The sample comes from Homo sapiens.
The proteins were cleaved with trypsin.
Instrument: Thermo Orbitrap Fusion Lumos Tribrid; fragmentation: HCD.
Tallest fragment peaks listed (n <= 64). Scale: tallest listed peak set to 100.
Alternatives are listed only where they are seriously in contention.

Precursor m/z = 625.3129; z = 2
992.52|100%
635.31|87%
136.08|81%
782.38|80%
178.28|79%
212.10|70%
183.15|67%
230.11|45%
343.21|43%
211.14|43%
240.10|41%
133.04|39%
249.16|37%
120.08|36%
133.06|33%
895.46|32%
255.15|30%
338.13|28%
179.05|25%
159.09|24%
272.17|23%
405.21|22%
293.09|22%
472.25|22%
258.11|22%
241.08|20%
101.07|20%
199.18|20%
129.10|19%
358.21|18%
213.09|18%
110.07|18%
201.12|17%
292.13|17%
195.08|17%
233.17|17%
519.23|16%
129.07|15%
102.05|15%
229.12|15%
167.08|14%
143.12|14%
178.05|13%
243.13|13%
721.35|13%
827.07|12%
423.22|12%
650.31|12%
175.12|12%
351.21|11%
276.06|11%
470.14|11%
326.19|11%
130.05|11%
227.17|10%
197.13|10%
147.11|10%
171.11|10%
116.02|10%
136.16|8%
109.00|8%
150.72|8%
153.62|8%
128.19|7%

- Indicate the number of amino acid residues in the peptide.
  Peptide length = 10 residues.

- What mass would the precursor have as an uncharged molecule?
  1248.611 Da, where the mass equals 2 times (m/z − 1.00728).

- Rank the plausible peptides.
  QEPLFYEAPR
Estimated confidence: 0.99
Lower-ranked matches: nothing close

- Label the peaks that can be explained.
  175.12 y1; 272.17 y2; 343.21 y3; 472.25 y4; 635.31 y5; 782.38 y6; 895.46 y7; 992.52 y8; 258.11 b2; 255.15 y2-NH3; 326.19 y3-NH3; 240.10 b2-H2O; 241.08 b2-NH3; 338.13 b3-NH3; 101.07 a1; 230.11 a2; 183.15 internal PL-CO; 211.14 internal PL; 358.21 internal PLF; 721.35 internal PLFYEA; 102.05 immonium E; 120.08 immonium F; 136.08 immonium Y

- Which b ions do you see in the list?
  b2.